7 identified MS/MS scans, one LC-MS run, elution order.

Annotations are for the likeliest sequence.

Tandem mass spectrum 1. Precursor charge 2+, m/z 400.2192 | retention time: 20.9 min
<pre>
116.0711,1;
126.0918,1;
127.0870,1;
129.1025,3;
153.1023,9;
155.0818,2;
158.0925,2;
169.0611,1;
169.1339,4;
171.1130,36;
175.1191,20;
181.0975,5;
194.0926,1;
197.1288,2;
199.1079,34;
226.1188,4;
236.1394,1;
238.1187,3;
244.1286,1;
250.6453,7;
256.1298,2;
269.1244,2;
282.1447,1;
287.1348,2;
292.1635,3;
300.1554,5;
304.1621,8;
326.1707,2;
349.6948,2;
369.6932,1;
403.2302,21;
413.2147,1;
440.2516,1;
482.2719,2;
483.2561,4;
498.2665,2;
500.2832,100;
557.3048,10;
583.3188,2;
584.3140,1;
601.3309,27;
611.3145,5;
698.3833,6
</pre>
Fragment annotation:
y4: 500.2832
a2: 171.1130
b2: 199.1079
y5: 601.3309
y3: 403.2302
y1: 175.1191
y2: 304.1621
y4²⁺: 250.6453
y6: 698.3833
b2-H2O: 181.0975
b3: 300.1554
y4-NH3: 483.2561
int(PV-CO): 169.1339
y5-H2O²⁺: 292.1635
y5-H2O: 583.3188
y2-NH3: 287.1348
int(PV): 197.1288
y1-NH3: 158.0925
y6²⁺: 349.6948
int(PVE): 326.1707
y4-H2O: 482.2719
b3-H2O: 282.1447
Suggested sequence: TPTPVER
Estimated confidence: 99%

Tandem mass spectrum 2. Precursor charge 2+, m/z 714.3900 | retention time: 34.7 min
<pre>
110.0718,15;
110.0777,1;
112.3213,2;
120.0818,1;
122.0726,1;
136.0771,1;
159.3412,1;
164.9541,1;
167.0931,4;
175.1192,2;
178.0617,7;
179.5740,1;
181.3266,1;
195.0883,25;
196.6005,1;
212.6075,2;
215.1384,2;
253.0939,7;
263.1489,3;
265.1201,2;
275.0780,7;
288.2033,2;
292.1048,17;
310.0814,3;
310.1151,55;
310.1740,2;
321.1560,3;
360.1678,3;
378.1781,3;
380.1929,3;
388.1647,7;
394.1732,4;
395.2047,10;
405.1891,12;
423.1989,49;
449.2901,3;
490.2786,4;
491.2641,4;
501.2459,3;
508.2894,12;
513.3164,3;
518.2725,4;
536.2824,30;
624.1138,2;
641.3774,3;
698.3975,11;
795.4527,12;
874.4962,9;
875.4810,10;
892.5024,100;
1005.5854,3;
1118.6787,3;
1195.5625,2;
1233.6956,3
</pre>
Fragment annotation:
y10: 892.5024
b3: 310.1151
b4: 423.1989
b5: 536.2824
b2: 195.0883
b3-H2O: 292.1048
imm(H): 110.0718
y9: 795.4527
b4-H2O: 405.1891
a5: 508.2894
y8: 698.3975
a4: 395.2047
y10-NH3: 875.4810
int(HD): 253.0939
a2: 167.0931
b5-H2O: 518.2725
y5: 513.3164
y7: 641.3774
y11: 1005.5854
y12: 1118.6787
y13: 1233.6956
int(PPGGA): 380.1929
y2: 288.2033
y1: 175.1192
Suggested sequence: GHDLLPPGGAPAGLR
Estimated confidence: 99%

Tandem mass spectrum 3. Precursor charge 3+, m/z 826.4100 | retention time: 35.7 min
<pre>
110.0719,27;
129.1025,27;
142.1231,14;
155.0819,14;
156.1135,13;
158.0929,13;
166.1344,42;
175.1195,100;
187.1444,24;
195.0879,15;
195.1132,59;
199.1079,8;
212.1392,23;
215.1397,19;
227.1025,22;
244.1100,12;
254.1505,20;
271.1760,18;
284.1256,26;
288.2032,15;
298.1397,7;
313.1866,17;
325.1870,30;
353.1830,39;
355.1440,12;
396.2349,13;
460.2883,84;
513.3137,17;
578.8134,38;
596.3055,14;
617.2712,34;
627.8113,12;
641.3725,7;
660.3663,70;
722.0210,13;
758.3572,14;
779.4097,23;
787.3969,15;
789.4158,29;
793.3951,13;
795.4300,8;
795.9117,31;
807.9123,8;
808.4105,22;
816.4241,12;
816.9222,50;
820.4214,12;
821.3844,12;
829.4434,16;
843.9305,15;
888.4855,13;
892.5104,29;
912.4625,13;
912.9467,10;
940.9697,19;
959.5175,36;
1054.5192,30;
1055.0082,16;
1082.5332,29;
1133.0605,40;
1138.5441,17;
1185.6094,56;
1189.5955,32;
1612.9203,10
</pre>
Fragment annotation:
y1: 175.1195
y4: 460.2883
y6: 660.3663
y11: 1185.6094
y9: 959.5175
y7: 789.4158
y19²⁺: 1082.5332
imm(H): 110.0719
int(GPE): 284.1256
y16²⁺: 940.9697
y2-NH3: 271.1760
y2: 288.2032
y1-NH3: 158.0929
y8: 888.4855
y19³⁺: 722.0210
y14²⁺: 807.9123
int(PEA): 298.1397
Suggested sequence: [+42.0106]-ITGPEGHELC[+57.0215]RPEAVEAEATLR
Estimated confidence: 99%

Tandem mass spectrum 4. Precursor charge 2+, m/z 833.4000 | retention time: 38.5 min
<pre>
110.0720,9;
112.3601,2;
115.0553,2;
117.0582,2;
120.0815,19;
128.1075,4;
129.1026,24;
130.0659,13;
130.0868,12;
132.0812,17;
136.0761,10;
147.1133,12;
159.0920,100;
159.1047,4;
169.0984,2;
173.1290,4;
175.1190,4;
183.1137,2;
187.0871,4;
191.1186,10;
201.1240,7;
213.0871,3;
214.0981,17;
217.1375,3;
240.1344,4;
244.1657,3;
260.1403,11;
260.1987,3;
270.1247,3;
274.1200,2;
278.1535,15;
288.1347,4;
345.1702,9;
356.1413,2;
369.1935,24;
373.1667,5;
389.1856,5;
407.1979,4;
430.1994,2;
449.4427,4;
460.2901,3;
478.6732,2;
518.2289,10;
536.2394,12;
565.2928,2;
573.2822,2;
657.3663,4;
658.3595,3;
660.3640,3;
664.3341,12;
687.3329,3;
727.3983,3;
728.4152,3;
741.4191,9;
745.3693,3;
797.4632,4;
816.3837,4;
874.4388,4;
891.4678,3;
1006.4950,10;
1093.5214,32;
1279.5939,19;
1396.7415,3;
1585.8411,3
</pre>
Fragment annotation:
imm(W): 159.0920
y9: 1093.5214
y1-H2O: 129.1026
b3-H2O: 369.1935
y10: 1279.5939
y2: 278.1535
y4: 536.2394
y5: 664.3341
y1-NH3: 130.0868
y1: 147.1133
int(TW-CO): 260.1403
y4-H2O: 518.2289
y8: 1006.4950
int(WW-CO): 345.1702
b2: 201.1240
y3-H2O: 389.1856
int(WW): 373.1667
y3: 407.1979
y7-NH3: 874.4388
a2: 173.1290
int(TW): 288.1347
y7: 891.4678
int(TW-H2O): 270.1247
b4: 573.2822
b2-H2O: 183.1137
int(WS): 274.1200
Suggested sequence: VTWWSDQVKEEMK
Estimated confidence: 99%

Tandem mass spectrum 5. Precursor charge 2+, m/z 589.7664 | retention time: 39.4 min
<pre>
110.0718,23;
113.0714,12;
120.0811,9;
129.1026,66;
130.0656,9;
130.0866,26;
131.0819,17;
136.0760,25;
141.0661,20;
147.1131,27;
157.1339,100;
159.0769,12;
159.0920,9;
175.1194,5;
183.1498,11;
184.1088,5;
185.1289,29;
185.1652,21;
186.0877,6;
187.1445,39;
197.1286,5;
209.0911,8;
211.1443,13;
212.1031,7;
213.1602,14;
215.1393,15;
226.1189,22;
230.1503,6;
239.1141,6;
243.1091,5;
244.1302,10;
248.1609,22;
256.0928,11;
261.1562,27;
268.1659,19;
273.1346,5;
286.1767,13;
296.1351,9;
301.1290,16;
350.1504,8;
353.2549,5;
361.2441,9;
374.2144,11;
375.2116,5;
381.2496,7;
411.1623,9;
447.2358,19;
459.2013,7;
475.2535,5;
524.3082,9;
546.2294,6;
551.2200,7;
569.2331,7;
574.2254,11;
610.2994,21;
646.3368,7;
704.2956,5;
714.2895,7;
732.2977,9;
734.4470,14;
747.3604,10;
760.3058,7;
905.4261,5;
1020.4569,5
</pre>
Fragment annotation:
y1-H2O: 129.1026
y2: 261.1562
y1: 147.1131
y1-NH3: 130.0866
imm(Y): 136.0760
imm(H): 110.0718
y4: 610.2994
b2-H2O: 141.0661
y3: 447.2358
a2: 131.0819
b2: 159.0769
b3-H2O: 256.0928
y2-NH3: 244.1302
y5: 747.3604
b7: 732.2977
int(DGTH): 411.1623
imm(W): 159.0920
int(GTH): 296.1351
b6: 569.2331
b6-H2O: 551.2200
int(GTHY): 459.2013
b7-H2O: 714.2895
y8: 1020.4569
y7: 905.4261
Suggested sequence: GTDGTHYWNK
Estimated confidence: 99%

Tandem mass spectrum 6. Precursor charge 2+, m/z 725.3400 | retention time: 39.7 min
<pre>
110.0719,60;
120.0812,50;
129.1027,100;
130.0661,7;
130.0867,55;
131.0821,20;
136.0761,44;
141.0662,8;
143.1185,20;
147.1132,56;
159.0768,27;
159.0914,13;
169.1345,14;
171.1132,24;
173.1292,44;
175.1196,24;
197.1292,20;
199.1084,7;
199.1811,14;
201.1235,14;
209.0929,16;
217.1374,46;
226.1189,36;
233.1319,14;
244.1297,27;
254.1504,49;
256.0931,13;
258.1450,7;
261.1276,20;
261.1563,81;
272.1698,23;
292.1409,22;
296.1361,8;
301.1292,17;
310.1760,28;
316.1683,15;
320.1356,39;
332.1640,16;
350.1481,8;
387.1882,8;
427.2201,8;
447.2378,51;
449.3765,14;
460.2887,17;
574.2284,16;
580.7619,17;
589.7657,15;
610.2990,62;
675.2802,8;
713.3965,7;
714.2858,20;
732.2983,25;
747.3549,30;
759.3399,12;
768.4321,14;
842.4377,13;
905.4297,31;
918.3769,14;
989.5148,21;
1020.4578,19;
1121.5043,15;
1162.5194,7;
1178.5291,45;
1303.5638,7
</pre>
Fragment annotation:
y1-H2O: 129.1027
y2: 261.1563
y4: 610.2990
imm(H): 110.0719
y1: 147.1132
y1-NH3: 130.0867
y3: 447.2378
b3-H2O: 254.1504
y10: 1178.5291
int(SL-CO): 173.1292
imm(Y): 136.0761
y7: 905.4297
y5: 747.3549
b2: 159.0768
y2-NH3: 244.1297
int(LG): 171.1132
int(LG-CO): 143.1185
a2: 131.0821
y8: 1020.4578
y10-H2O²⁺: 580.7619
int(HY): 301.1292
y10²⁺: 589.7657
y9: 1121.5043
int(SL): 201.1235
imm(W): 159.0914
int(YW): 350.1481
int(LGTD): 387.1882
b2-H2O: 141.0662
int(GTH): 296.1361
b12: 1303.5638
int(SLG): 258.1450
Suggested sequence: ASLGTDGTHYWNK
Estimated confidence: 99%

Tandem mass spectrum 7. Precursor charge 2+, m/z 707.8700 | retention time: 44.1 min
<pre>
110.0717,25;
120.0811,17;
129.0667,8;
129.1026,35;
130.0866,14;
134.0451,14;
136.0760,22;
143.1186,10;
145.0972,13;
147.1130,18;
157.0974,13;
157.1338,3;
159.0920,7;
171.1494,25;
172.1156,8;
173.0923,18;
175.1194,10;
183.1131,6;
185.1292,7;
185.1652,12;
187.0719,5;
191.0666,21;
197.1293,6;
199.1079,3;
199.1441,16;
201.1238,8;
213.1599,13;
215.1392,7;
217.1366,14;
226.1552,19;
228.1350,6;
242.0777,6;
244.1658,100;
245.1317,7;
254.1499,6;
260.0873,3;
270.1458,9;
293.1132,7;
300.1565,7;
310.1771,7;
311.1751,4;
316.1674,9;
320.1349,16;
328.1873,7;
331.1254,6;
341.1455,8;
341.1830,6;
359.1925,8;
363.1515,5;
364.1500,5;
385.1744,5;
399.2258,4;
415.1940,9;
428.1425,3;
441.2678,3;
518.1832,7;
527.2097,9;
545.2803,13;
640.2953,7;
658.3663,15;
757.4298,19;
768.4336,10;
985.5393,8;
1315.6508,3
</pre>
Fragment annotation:
y2: 244.1658
a2: 129.1026
y2-H2O: 226.1552
y6: 757.4298
y1: 147.1130
y5: 658.3663
y1-NH3: 130.0866
b2: 157.0974
y4: 545.2803
b6-H2O: 527.2097
y8: 985.5393
y3: 359.1925
b4-H2O: 341.1455
int(ADL): 300.1565
b7-H2O: 640.2953
imm(W): 159.0920
int(DLV): 328.1873
y3-H2O: 341.1830
int(GSD-H2O): 242.0777
int(GSDA): 331.1254
int(ADLV): 399.2258
int(GSD): 260.0873
y12: 1315.6508
Suggested sequence: VGSDADLVIWN[+0.9840]PK
Estimated confidence: 90%

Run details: The sample was prepared from Homo sapiens. Precursor fragmentation: HCD.